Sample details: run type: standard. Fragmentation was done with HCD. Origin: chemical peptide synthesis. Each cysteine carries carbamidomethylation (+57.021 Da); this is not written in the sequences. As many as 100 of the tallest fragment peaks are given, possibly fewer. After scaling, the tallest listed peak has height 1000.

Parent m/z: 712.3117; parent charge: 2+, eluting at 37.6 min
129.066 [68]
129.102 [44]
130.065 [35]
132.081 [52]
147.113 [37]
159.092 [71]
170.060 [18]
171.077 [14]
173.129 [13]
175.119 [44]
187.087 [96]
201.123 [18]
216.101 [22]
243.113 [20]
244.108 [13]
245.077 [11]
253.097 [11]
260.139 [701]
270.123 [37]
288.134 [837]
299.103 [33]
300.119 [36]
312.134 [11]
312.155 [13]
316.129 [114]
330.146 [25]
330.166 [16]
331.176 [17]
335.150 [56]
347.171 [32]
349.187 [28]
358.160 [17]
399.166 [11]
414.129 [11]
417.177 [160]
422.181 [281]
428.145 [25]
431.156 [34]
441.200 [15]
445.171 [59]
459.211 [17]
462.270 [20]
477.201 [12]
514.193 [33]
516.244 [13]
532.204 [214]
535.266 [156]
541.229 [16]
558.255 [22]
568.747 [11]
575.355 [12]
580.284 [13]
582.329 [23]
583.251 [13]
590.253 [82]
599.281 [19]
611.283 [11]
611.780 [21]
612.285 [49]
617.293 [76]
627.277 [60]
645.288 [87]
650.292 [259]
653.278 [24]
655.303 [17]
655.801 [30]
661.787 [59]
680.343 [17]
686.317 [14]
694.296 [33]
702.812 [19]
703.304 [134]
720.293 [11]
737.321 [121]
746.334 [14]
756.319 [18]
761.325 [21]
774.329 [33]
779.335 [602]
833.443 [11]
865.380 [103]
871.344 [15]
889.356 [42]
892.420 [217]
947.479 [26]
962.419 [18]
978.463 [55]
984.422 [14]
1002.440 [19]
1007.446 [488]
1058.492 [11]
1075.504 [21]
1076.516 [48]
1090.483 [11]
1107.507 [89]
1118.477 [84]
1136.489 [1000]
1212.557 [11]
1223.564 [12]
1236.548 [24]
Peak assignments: {"159.092": "Imm-W", "173.129": "int IS-CO", "175.119": "y1", "201.123": "int IS", "245.077": "int ED", "260.139": "a2", "270.123": "b2-H2O", "288.134": "b2", "316.129": "int WE", "335.150": "y2", "358.160": "int EDI", "399.166": "b3-H2O", "417.177": "b3", "422.181": "y3", "431.156": "int WED", "514.193": "b4-H2O", "532.204": "b4", "535.266": "y4", "568.747": "y9++", "617.293": "a5", "627.277": "b5-H2O", "645.288": "b5", "650.292": "y5", "653.278": "y10-NH3++", "661.787": "y10++", "703.304": "prec-H2O++", "746.334": "a6", "756.319": "b6-H2O", "761.325": "y6-H2O", "774.329": "b6", "779.335": "y6", "871.344": "b7-H2O", "889.356": "b7", "892.420": "y7", "984.422": "b8-H2O", "1002.440": "b8", "1007.446": "y8", "1118.477": "y9-H2O", "1136.489": "y9"}
Hits:
  TWEDIEDISCR 99%
PTMs: only the fixed ones
Calculated monoisotopic mass: 1422.6085 Da
Error: +0.2 ppm
Explained intensity: 77%
Cleavages seen: 10 of 10
Observed mass: 1422.609 Da